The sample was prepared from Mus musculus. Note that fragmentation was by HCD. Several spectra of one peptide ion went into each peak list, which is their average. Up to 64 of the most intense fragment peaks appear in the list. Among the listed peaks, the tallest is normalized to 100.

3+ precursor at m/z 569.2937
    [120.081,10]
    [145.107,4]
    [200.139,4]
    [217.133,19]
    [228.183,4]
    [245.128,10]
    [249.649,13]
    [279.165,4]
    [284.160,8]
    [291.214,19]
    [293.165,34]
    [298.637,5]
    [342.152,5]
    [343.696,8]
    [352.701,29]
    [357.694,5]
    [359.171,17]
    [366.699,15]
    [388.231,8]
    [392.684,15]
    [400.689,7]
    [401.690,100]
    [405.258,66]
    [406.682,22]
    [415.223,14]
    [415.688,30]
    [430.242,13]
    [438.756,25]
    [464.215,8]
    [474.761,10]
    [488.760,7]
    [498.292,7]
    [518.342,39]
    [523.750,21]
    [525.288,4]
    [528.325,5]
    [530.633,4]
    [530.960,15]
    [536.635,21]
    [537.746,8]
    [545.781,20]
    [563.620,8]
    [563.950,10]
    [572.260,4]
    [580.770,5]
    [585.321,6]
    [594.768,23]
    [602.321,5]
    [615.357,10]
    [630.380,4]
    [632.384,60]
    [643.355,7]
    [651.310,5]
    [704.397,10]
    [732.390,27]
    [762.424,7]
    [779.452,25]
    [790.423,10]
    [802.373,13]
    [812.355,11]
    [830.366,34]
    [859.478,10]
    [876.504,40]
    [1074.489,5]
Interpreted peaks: imm(F) 120.081 | cleaved tag 145.107 | internal FP-CO 217.133 | internal FP 245.128 | b3-H3PO4++ 249.649 | y1 291.214 | b4-H3PO4++ 293.165 | b3++ 298.637 | b4++ 342.152 | internal PFN 359.171 | b5-H3PO4++ 366.699 | y2-NH3 388.231 | y2 405.258 | b5-H2O++ 406.682 | b6-H3PO4++ 415.223 | b5++ 415.688 | y6-NH3++ 430.242 | y6++ 438.756 | b6++ 464.215 | b7-H3PO4++ 488.760 | b3-H3PO4 498.292 | y3 518.342 | p-H3PO4+++ 536.635 | b7++ 537.746 | b8-H3PO4++ 545.781 | p-NH3+++ 563.620 | p-NH3+++ 13C 563.950 | b4-H3PO4 585.321 | b8++ 594.768 | b9-H3PO4++ 602.321 | y4-NH3 615.357 | y4 632.384 | b9++ 651.310 | b5-H3PO4 732.390 | y5-NH3 762.424 | y5 779.452 | a5 802.373 | b5-H2O 812.355 | b5 830.366 | y6-NH3 859.478 | y6 876.504 | b7 1074.489
Rank 1: (itraq4)-RQS(ph)SFPFNLNK(itraq4) - 99%
Cleavages seen: 8 of 10